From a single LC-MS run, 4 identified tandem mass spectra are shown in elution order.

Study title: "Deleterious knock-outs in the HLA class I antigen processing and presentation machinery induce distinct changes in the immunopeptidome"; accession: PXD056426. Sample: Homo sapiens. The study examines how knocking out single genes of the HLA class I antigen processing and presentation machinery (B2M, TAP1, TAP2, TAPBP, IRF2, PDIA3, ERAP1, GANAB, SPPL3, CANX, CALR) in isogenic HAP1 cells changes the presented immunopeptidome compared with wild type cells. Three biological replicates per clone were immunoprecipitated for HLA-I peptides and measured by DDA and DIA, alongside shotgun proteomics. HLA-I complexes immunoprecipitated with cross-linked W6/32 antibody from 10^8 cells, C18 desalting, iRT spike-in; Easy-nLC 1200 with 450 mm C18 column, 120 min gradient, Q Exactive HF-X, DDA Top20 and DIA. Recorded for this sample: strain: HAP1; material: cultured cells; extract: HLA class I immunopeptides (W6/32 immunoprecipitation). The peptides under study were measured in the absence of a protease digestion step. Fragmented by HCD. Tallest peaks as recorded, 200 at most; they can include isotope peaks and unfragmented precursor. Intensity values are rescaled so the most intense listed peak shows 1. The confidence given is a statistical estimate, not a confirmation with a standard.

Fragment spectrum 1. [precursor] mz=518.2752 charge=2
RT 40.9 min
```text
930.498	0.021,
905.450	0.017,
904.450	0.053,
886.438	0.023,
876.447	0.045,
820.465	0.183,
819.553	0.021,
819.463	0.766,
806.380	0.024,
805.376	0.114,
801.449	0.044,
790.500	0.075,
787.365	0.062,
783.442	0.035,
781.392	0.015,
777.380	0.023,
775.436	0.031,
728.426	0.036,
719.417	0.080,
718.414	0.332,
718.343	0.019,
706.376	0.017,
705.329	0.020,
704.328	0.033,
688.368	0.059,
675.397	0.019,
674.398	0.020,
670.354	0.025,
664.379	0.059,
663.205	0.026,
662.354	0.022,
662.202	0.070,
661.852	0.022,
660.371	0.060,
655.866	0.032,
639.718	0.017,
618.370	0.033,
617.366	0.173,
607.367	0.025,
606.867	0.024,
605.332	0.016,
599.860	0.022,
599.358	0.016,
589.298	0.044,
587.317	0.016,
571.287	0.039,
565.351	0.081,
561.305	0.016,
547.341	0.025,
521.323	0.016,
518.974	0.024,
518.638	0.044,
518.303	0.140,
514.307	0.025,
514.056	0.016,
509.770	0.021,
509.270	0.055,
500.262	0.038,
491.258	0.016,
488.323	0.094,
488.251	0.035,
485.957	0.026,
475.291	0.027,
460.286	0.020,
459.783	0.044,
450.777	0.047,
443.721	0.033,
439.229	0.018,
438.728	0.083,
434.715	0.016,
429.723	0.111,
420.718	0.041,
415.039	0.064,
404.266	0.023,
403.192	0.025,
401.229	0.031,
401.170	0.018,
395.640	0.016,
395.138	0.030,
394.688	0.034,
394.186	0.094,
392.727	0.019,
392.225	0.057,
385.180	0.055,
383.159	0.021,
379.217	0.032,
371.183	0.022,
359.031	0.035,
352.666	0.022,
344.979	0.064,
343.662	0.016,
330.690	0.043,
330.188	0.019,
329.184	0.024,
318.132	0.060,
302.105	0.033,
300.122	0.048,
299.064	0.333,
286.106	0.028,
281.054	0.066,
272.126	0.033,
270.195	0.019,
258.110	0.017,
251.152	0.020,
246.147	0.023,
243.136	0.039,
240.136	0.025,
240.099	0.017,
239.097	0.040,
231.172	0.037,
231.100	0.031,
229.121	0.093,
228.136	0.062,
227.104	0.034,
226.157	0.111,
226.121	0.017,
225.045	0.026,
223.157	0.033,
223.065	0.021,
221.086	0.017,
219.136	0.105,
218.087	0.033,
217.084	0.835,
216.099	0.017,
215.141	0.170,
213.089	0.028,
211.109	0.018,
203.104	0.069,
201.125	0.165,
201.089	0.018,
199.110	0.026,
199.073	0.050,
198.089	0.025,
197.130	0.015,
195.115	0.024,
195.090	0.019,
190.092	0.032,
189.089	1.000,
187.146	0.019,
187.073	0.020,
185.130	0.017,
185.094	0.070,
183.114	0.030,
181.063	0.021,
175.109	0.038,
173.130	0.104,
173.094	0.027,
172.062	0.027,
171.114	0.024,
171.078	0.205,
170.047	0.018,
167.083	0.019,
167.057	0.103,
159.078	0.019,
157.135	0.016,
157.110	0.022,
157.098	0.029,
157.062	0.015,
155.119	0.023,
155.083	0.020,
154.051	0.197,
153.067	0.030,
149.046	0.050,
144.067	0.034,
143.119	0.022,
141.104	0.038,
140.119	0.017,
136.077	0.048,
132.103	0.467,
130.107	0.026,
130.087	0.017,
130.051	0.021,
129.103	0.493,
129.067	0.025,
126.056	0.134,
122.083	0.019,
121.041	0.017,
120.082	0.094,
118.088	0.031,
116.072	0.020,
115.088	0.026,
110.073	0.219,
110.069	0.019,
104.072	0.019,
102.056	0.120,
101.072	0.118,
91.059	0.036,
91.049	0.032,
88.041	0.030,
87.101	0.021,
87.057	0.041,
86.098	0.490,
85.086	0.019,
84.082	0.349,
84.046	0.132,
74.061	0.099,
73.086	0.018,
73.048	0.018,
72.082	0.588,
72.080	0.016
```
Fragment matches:
m/z 132.103: y1 +L
m/z 231.172: y2 +V
m/z 488.323: y4 +RT
m/z 617.366: y5 +E
m/z 718.414: y6 +T
m/z 819.463: y7 +T
m/z 217.084: b2 +SE
m/z 318.132: b3 +T
m/z 704.328: b6 +TER
m/z 352.666: b6(2+)
m/z 805.376: b7 +T
m/z 403.192: b7(2+)
m/z 904.450: b8 +V
m/z 599.358: y5-H2O
m/z 801.449: y7-H2O
m/z 401.229: y7-H2O(2+)
m/z 930.498: y8-H2O
m/z 199.073: b2-H2O
m/z 300.122: b3-H2O
m/z 401.170: b4-H2O
m/z 343.662: b6-H2O(2+)
m/z 787.365: b7-H2O
m/z 394.186: b7-H2O(2+)
m/z 886.438: b8-H2O
m/z 443.721: b8-H2O(2+)
m/z 189.089: a2
m/z 777.380: a7
m/z 876.447: a8
m/z 509.270: p-H2O(2+)
m/z 173.130: TV-CO internal
m/z 175.109: TT-CO internal
m/z 183.114: TV-H2O internal
m/z 185.094: TT-H2O internal
m/z 201.125: TV internal
m/z 203.104: TT internal
m/z 213.089: ET-H2O internal
m/z 231.100: ET internal
m/z 488.251: TTER internal
m/z 72.082: V immonium
m/z 74.061: T immonium
m/z 84.046: E-H2O immonium
m/z 86.098: L/I immonium
m/z 102.056: E immonium
m/z 73.086: V immonium iso1
m/z 87.101: L/I immonium iso1
m/z 190.092: a2 iso1
m/z 218.087: b2 iso1
m/z 394.688: b7-H2O(2+) iso1
m/z 509.770: p-H2O(2+) iso1
m/z 618.370: y5 iso1
m/z 705.329: b6 iso1
m/z 719.417: y6 iso1
m/z 806.380: b7 iso1
m/z 820.465: y7 iso1
m/z 905.450: b8 iso1
Call: SETTERTVL
Reliability: high
Next best: none in contention

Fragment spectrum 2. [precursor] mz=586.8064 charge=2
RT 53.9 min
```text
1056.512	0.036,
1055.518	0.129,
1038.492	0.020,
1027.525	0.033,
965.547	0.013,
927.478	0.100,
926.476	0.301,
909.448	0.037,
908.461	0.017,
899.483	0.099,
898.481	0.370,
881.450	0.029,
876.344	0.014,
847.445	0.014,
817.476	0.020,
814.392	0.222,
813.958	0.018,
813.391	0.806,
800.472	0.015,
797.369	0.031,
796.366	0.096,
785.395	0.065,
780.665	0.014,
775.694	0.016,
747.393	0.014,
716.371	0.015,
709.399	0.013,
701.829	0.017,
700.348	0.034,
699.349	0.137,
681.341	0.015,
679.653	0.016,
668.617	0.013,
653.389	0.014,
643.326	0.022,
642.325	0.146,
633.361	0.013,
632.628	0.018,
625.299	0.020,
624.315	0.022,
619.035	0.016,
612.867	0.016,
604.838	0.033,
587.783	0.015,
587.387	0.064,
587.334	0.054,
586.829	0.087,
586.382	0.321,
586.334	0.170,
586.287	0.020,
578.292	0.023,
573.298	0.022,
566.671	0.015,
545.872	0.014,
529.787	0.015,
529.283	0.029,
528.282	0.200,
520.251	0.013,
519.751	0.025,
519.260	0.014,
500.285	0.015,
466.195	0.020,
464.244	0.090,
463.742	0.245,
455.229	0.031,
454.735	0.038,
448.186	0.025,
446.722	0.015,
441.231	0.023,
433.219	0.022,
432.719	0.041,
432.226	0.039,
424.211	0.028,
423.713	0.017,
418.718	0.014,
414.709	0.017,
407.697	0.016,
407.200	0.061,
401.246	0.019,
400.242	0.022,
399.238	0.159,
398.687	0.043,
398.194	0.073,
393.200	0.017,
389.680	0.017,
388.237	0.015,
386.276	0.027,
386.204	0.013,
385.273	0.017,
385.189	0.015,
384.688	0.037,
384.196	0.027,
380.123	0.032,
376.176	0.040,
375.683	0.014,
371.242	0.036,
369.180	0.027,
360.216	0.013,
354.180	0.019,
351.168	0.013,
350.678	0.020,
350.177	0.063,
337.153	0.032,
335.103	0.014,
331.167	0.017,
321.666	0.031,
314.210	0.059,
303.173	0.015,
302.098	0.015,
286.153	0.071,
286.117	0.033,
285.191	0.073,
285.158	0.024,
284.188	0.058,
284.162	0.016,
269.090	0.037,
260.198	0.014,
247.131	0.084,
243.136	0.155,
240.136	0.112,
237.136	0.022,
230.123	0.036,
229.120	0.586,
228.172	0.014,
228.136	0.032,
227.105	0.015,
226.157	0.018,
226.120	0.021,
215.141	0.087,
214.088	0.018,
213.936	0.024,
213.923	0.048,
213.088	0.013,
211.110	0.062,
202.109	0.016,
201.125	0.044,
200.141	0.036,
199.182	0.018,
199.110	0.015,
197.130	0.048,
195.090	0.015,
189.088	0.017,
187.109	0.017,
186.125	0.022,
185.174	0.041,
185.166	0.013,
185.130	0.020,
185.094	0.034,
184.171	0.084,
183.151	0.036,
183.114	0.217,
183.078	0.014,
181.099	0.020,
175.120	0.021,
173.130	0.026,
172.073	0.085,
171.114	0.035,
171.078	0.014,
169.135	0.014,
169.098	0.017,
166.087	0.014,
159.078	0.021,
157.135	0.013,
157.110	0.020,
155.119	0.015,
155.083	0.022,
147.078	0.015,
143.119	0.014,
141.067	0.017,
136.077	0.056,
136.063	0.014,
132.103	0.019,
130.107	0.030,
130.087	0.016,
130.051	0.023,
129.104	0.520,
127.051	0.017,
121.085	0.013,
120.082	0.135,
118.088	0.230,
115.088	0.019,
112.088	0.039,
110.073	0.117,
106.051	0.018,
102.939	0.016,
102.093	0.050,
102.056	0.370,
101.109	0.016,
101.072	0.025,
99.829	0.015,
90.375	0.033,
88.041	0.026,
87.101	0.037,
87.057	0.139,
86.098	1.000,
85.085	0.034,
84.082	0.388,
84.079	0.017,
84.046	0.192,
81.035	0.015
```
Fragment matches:
m/z 118.088: y1 +V
m/z 247.131: y2 +E
m/z 360.216: y3 +L
m/z 286.153: b2 +RE
m/z 399.238: b3 +L
m/z 528.282: b4 +E
m/z 642.325: b5 +N
m/z 321.666: b5(2+)
m/z 699.349: b6 +G
m/z 350.177: b6(2+)
m/z 813.391: b7 +N
m/z 407.200: b7(2+)
m/z 926.476: b8 +L
m/z 463.742: b8(2+)
m/z 1055.518: b9 +E
m/z 229.120: y2-H2O
m/z 624.315: b5-H2O
m/z 625.299: b5-NH3
m/z 681.341: b6-H2O
m/z 796.366: b7-NH3
m/z 398.194: b7-H2O(2+)
m/z 398.687: b7-NH3(2+)
m/z 908.461: b8-H2O
m/z 909.448: b8-NH3
m/z 454.735: b8-H2O(2+)
m/z 455.229: b8-NH3(2+)
m/z 1038.492: b9-NH3
m/z 519.260: b9-H2O(2+)
m/z 519.751: b9-NH3(2+)
m/z 371.242: a3
m/z 500.285: a4
m/z 785.395: a7
m/z 898.481: a8
m/z 1027.525: a9
m/z 578.292: p-NH3(2+)
m/z 172.073: NG internal
m/z 200.141: NL-CO internal
m/z 215.141: EL-CO internal
m/z 228.136: NL internal
m/z 243.136: EL internal
m/z 285.158: GNL internal
m/z 286.117: NGN internal
m/z 84.046: E-H2O immonium
m/z 86.098: L/I immonium
m/z 87.057: N immonium
m/z 102.056: E immonium
m/z 112.088: R-NH3 immonium
m/z 87.101: L/I immonium iso1
m/z 230.123: y2-H2O iso1
m/z 350.678: b6(2+) iso1
m/z 400.242: b3 iso1
m/z 407.697: b7(2+) iso1
m/z 464.244: b8(2+) iso1
m/z 520.251: b9-NH3(2+) iso1
m/z 529.283: b4 iso1
m/z 643.326: b5 iso1
m/z 700.348: b6 iso1
m/z 797.369: b7-NH3 iso1
m/z 814.392: b7 iso1
m/z 899.483: a8 iso1
m/z 927.478: b8 iso1
m/z 1056.512: b9 iso1
Call: RELENGNLEV
Reliability: high
Next best: none in contention

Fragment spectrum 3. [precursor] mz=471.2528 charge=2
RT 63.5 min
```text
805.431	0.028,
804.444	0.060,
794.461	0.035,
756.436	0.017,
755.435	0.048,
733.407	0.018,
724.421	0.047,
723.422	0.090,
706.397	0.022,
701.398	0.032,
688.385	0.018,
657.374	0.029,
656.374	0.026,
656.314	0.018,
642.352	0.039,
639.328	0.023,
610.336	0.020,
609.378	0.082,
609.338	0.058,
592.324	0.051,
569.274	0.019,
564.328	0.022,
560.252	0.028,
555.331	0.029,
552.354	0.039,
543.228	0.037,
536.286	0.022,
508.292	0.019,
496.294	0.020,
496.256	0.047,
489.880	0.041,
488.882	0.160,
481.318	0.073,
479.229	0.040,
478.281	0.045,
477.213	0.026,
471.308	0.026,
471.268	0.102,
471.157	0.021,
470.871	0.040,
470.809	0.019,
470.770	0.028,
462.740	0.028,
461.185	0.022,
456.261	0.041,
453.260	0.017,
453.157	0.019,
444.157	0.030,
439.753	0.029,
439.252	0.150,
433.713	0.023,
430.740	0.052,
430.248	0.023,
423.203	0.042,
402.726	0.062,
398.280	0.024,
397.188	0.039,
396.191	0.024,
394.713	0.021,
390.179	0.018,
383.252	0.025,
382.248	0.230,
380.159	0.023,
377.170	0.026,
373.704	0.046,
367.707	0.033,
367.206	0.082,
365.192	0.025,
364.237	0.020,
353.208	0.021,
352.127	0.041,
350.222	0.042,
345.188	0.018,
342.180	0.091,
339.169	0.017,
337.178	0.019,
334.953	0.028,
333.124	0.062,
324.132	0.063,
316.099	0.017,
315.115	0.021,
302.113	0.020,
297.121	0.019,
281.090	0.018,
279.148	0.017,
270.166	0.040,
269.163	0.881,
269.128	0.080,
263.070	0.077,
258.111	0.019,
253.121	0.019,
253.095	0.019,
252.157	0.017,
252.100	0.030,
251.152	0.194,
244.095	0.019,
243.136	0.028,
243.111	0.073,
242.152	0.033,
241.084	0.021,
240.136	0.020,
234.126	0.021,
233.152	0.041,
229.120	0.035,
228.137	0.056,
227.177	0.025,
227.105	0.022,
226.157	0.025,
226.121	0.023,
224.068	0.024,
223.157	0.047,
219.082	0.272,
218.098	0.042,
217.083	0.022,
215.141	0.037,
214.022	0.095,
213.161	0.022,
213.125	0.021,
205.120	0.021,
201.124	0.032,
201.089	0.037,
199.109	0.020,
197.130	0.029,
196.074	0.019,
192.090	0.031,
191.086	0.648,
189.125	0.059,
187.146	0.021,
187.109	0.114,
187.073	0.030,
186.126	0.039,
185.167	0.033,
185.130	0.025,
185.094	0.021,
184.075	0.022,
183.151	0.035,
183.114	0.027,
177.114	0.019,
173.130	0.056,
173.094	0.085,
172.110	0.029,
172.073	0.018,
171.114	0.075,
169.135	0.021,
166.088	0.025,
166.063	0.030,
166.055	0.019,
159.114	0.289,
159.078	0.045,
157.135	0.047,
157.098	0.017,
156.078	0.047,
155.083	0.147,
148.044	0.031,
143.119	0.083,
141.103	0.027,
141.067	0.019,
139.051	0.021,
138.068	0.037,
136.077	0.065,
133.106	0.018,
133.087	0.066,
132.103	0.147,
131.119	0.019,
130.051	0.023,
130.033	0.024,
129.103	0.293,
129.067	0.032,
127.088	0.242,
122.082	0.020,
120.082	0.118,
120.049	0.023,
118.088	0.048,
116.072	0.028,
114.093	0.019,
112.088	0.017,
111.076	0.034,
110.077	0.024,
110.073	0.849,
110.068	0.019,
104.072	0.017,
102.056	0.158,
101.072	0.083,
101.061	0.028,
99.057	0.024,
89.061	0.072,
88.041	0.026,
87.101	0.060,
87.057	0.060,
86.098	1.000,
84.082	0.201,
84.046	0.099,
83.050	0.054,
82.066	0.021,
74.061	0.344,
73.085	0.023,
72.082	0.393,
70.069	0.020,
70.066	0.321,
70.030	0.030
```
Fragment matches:
m/z 132.103: y1 +L
m/z 269.163: y2 +H
m/z 382.248: y3 +I
m/z 481.318: y4 +V
m/z 552.354: y5 +A
m/z 609.378: y6 +G
m/z 723.422: y7 +N
m/z 794.461: y8 +A
m/z 219.082: b2 +M[Oxidation]A
m/z 333.124: b3 +N
m/z 461.185: b5 +GA
m/z 560.252: b6 +V
m/z 114.093: y1-H2O
m/z 251.152: y2-H2O
m/z 364.237: y3-H2O
m/z 706.397: y7-NH3
m/z 155.083: b2-CH4SO
m/z 269.128: b3-CH4SO
m/z 315.115: b3-H2O
m/z 316.099: b3-NH3
m/z 444.157: b5-NH3
m/z 496.256: b6-CH4SO
m/z 543.228: b6-NH3
m/z 609.338: b7-CH4SO
m/z 656.314: b7-NH3
m/z 397.188: b8-NH3(2+)
m/z 120.049: a1
m/z 191.086: a2
m/z 439.252: p-CH4SO(2+)
m/z 462.740: p-NH3(2+)
m/z 101.072: GA-CO internal
m/z 129.067: GA internal
m/z 143.119: AV-CO internal
m/z 171.114: AV internal
m/z 172.073: NG internal
m/z 185.167: VI-CO internal
m/z 213.161: VI internal
m/z 228.137: GAV internal
m/z 243.111: ANG internal
m/z 342.180: NGAV internal
m/z 350.222: VIH internal
m/z 72.082: V immonium
m/z 86.098: L/I immonium
m/z 87.057: N immonium
m/z 110.073: H immonium
m/z 73.085: V immonium iso1
m/z 87.101: L/I immonium iso1
m/z 111.076: H immonium iso1
m/z 133.106: y1 iso1
m/z 192.090: a2 iso1
m/z 252.157: y2-H2O iso1
m/z 270.166: y2 iso1
m/z 383.252: y3 iso1
m/z 439.753: p-CH4SO(2+) iso1
m/z 610.336: b7-CH4SO iso1
m/z 724.421: y7 iso1
Call: M[Oxidation]ANGAVIHL
Reliability: high
Next best: none in contention

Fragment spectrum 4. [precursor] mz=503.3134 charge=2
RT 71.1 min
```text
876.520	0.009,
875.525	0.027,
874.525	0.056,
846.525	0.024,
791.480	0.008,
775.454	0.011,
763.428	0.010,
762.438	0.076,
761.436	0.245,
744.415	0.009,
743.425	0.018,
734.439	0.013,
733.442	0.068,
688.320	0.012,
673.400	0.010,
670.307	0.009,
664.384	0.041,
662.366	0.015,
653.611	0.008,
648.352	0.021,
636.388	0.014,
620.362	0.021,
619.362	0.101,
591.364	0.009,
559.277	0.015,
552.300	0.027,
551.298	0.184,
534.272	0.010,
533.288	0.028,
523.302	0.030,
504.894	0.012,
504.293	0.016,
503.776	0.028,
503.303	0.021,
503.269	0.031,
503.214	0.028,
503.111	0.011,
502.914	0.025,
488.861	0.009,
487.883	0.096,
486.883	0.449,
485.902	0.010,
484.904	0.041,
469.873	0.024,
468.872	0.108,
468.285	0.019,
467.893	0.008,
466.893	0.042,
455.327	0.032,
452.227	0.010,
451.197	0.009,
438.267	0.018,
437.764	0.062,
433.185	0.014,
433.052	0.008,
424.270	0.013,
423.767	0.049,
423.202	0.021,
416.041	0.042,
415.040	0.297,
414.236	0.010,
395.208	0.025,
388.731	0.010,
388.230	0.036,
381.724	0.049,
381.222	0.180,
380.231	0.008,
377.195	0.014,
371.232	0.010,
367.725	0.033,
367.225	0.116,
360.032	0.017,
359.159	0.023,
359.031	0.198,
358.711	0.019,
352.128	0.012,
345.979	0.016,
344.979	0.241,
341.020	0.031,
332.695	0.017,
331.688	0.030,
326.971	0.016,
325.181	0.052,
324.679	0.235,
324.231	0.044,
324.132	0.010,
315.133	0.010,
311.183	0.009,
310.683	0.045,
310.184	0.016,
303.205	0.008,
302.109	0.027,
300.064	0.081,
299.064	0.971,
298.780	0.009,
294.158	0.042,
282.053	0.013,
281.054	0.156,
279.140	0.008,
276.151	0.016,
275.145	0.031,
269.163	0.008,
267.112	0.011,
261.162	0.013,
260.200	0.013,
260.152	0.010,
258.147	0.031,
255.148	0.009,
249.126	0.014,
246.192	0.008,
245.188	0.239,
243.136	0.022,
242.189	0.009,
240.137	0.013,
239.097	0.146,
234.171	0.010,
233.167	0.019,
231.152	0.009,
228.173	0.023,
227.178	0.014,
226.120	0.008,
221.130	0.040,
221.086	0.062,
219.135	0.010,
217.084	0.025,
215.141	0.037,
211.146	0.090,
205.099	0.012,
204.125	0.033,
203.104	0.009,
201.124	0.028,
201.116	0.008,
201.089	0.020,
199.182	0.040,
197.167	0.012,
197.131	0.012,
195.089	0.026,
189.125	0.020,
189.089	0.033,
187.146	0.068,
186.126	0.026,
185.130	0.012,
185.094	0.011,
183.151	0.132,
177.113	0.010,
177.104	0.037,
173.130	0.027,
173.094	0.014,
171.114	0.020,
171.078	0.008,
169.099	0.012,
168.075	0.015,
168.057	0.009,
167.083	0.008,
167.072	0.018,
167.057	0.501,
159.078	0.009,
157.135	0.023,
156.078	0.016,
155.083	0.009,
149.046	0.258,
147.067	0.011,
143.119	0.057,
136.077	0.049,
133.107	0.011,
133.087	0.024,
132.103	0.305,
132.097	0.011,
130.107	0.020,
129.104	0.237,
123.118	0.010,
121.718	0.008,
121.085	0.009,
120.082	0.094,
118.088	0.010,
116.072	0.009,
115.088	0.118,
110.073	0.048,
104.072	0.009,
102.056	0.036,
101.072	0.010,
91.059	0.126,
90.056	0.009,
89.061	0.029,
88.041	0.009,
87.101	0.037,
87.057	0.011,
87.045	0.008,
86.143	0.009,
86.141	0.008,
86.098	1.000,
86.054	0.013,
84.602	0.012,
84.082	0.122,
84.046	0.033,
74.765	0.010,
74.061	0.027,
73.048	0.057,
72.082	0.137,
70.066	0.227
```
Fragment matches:
m/z 132.103: y1 +I
m/z 245.188: y2 +L
m/z 455.327: y4 +PI
m/z 258.147: b2 +KE
m/z 395.208: b3 +H
m/z 452.227: b4 +G
m/z 551.298: b5 +V
m/z 648.352: b6 +P
m/z 324.679: b6(2+)
m/z 761.436: b7 +I
m/z 381.222: b7(2+)
m/z 874.525: b8 +L
m/z 437.764: b8(2+)
m/z 227.178: y2-H2O
m/z 240.137: b2-H2O
m/z 377.195: b3-H2O
m/z 533.288: b5-H2O
m/z 534.272: b5-NH3
m/z 743.425: b7-H2O
m/z 744.415: b7-NH3
m/z 523.302: a5
m/z 620.362: a6
m/z 733.442: a7
m/z 846.525: a8
m/z 294.158: HGV internal
m/z 324.132: EHG internal
m/z 324.231: PIL internal
m/z 423.202: EHGV internal
m/z 70.066: P immonium
m/z 72.082: V immonium
m/z 84.046: E-H2O immonium
m/z 84.082: K-NH3 immonium
m/z 86.098: L/I immonium
m/z 102.056: E immonium
m/z 110.073: H immonium
m/z 133.107: y1 iso1
m/z 246.192: y2 iso1
m/z 325.181: b6(2+) iso1
m/z 381.724: b7(2+) iso1
m/z 438.267: b8(2+) iso1
m/z 552.300: b5 iso1
m/z 734.439: a7 iso1
m/z 762.438: b7 iso1
m/z 875.525: b8 iso1
m/z 876.520: b8 iso2
Call: KEHGVPILI
Reliability: high
Next best: none in contention